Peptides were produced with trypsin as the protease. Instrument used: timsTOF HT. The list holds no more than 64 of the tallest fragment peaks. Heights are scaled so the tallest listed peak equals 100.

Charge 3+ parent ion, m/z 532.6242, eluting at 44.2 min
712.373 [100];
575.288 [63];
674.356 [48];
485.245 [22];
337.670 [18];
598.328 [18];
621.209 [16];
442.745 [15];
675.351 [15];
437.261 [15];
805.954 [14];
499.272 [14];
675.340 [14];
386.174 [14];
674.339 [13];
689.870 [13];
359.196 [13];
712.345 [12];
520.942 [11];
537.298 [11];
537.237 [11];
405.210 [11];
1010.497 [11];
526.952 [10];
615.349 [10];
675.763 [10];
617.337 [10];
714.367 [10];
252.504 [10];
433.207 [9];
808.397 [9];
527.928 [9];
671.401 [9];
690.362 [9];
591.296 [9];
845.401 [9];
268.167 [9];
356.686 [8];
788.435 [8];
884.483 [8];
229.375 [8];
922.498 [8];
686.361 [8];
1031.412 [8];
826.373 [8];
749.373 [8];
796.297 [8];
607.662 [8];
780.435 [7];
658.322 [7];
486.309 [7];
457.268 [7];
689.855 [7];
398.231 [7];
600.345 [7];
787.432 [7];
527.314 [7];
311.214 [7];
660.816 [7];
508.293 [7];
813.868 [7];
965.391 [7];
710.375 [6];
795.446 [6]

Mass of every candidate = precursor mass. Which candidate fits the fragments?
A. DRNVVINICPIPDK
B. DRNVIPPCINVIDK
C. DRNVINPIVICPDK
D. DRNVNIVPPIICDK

Option C. Compare the matched b and y ions: 3 for A, 3 for B, 13 for C and 6 for D.

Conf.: 99%
Peaks accounted for: 356.686 is b(6)++ | 359.196 is y(3) | 386.174 is b(3) | 405.210 is b(7)++ | 442.745 is y(8)++ | 485.245 is b(4) | 526.952 is precursor-NH3+++ | 575.288 is y(5) | 598.328 is b(5) | 674.356 is y(6) | 712.373 is b(6) | 787.432 is y(7) | 884.483 is y(8) | 922.498 is b(8)